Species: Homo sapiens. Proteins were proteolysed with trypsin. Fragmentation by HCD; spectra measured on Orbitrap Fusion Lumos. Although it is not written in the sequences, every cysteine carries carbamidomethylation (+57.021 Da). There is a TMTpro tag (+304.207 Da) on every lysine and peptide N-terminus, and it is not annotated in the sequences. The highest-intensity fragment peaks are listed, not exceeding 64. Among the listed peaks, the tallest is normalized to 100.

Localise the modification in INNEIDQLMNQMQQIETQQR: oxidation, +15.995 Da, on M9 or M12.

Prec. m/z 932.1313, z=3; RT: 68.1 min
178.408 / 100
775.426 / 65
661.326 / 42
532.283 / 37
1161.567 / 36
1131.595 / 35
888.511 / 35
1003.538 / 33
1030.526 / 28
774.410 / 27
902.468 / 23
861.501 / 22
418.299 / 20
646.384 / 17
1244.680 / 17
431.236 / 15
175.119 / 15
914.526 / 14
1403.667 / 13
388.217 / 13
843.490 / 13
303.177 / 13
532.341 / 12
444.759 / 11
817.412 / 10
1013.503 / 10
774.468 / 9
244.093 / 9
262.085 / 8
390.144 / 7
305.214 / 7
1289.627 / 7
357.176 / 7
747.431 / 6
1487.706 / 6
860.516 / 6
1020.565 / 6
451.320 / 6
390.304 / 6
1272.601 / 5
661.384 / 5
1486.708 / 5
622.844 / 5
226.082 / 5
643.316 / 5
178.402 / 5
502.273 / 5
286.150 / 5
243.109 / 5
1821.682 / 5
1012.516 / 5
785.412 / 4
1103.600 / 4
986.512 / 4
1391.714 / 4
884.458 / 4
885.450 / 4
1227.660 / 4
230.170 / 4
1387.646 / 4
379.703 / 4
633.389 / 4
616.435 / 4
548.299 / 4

M9 is the site: INNEIDQLM[+15.9949]NQMQQIETQQR. Checked against y9 at 1161.567, y10 at 1289.627 and y11 at 1403.667: M9 fits, no fit for M12.

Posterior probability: 0.99
Ion assignments:
775.426,b4
661.326,y5
532.283,y4
1161.567,y9
1131.595,b7
888.511,b5
1003.538,b6
1030.526,y8
774.410,y6
902.468,y7
418.299,b1
646.384,b3
1244.680,b8
431.236,y3
175.119,y1
1403.667,y11
303.177,y2
532.341,b2
1013.503,y8-NH3
244.093,internal-NE
262.085,internal-M[+15.9949]N
390.144,internal-M[+15.9949]NQ
305.214,cleaved tag
1289.627,y10
357.176,internal-NEI
747.431,a4
1487.706,y12-CH4SO iso1
860.516,a5
390.304,a1
1272.601,y10-NH3
1486.708,y12-CH4SO
226.082,internal-NE-H2O
643.316,y5-H2O
286.150,y2-NH3
243.109,internal-NQ
1012.516,y8-H2O
1103.600,a7
986.512,b6-NH3
1391.714,b9
884.458,y7-H2O
885.450,y7-NH3
1227.660,b8-NH3